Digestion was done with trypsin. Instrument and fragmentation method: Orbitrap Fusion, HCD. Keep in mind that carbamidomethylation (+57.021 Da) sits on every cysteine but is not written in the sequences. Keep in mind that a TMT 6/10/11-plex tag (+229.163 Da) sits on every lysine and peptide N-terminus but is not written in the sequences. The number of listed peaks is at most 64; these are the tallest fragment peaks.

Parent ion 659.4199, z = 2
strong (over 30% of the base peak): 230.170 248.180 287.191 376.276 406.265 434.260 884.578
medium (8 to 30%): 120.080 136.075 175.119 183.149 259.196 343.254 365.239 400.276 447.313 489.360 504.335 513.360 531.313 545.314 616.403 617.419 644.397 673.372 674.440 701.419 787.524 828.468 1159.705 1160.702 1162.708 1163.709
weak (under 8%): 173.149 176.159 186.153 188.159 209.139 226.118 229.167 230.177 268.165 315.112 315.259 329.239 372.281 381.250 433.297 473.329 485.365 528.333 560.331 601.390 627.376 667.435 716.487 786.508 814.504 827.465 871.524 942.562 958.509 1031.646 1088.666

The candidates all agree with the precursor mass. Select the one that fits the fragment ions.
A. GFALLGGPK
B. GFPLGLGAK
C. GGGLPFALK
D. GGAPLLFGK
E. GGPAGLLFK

The answer is B, GFPLGLGAK. Totals of matched b and y ions: 7 for A, 16 for B, 5 for C, 5 for D and 4 for E.

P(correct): 99%
Fragment annotation: 376.276: y1; 447.313: y2; 504.335: y3; 617.419: y4; 674.440: y5; 787.524: y6; 884.578: y7; 1031.646: y8; 287.191: b1; 434.260: b2; 531.313: b3; 644.397: b4; 701.419: b5; 814.504: b6; 871.524: b7; 942.562: b8; 259.196: a1; 406.265: a2; 616.403: a4; 786.508: a6; 268.165: int(PLG); 381.250: int(PLGL); 120.080: immonium F; 230.170: intact tag
Probably mixed in: GLLPGCMYHVQLK, charge 3, m/z 658.71; its peaks: 400.276: b2; 489.360: y2; 513.360: b3; 667.435: b5; 716.487: y4; 827.465: b6; 958.509: b7